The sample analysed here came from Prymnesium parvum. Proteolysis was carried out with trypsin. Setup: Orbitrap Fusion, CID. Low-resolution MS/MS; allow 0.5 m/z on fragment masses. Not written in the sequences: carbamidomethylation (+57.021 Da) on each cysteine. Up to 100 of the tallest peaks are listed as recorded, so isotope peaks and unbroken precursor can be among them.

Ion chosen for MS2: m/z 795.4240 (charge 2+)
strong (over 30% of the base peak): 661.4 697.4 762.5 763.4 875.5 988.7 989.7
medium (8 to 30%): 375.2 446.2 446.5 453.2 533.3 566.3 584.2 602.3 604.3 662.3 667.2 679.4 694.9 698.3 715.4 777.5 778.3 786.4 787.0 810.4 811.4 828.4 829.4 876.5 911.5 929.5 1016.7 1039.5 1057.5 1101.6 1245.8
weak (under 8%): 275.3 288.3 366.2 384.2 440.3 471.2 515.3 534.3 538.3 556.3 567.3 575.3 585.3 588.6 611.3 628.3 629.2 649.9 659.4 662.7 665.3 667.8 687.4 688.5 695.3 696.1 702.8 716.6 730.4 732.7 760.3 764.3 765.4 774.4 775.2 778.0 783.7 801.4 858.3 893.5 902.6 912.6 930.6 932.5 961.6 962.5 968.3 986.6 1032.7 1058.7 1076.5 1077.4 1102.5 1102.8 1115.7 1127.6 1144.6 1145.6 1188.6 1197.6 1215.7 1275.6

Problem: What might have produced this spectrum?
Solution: EAGSGSILITGASASLR [0.99]

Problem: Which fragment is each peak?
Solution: y(2) +LR = 288.3, y(3) +S = 375.2, y(4) +A = 446.2, y(5) +S = 533.3, y(6) +A = 604.3, y(7) +G = 661.4, y(8) +T = 762.5, y(9) +I = 875.5, y(10) +L = 988.7, y(11) +I = 1101.6, y(12) +S = 1188.6, y(13) +G = 1245.8, y(14) 2+ +S = 667.2, b(7) = 602.3, b(8) +L = 715.4, b(9) +I = 828.4, b(10) +T = 929.5, b(11) +G = 986.6, b(12) +A = 1057.5, b(13) +S = 1144.6, b(14) +A = 1215.7, y(5)-H2O = 515.3, b(5)-H2O = 384.2, b(6)-H2O = 471.2, b(7)-H2O = 584.2, b(8)-H2O = 697.4, b(9)-H2O = 810.4, b(10)-H2O = 911.5, b(12)-H2O = 1039.5, b(14)-H2O = 1197.6, parent-H2O 2+ = 786.4, y(5) isotope = 534.3, b(7)-H2O isotope = 585.3, y(7) isotope = 662.3, b(8)-H2O isotope = 698.3, y(8) isotope = 763.4, b(9)-H2O isotope = 811.4, b(9) isotope = 829.4, y(9) isotope = 876.5, b(10)-H2O isotope = 912.6, b(10) isotope = 930.6, y(10) isotope = 989.7, b(12) isotope = 1058.7, y(11) isotope = 1102.5, b(13) isotope = 1145.6